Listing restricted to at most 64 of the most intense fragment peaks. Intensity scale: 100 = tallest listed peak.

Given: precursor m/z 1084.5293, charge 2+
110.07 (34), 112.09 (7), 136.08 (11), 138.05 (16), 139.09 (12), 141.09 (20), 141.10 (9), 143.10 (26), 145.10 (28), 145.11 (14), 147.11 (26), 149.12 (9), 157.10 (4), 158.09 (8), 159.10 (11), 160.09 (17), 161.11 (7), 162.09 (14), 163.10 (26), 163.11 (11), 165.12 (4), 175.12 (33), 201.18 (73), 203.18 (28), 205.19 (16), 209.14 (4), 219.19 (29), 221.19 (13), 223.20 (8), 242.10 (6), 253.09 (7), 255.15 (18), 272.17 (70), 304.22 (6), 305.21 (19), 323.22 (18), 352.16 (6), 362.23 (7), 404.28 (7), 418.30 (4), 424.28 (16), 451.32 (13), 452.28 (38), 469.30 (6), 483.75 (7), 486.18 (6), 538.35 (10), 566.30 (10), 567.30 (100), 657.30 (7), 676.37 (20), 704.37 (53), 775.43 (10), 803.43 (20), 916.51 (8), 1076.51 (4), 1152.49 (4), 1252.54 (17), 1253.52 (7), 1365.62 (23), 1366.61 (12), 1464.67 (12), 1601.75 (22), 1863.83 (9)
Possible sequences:
#1 (+304.21)-FDHVITNMNNNYEPR, secure
Mods: an iTRAQ 8-plex tag on the N-terminus; Molecular formula: C87[13C]7H142N27[15N]O29S; Mass error: +0.8 ppm; Intensity explained: 48%; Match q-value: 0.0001; Organism: Homo sapiens; Residues whose order the peaks leave open: T6-N7, M8-E13
Ions assigned:
567.30	b2+
272.17	y2+
704.37	b3+
452.28	b1+
110.07	immonium H
175.12	y1+
1365.62	y11+
1601.75	y13+
676.37	a3+
803.43	b4+
255.15	y2-NH3+
1252.54	y10+
424.28	a1+
1464.67	y12+
136.08	immonium Y
566.30	b7++
158.09	y1-NH3+
916.51	b5+
253.09	int(DH)
112.09	immonium R-NH3
352.16	int(DHV)

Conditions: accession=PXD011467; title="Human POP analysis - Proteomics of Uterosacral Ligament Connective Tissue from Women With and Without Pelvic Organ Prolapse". The sample under study is from Homo sapiens. Proteins were digested with trypsin. Which instrument? Q Exactive.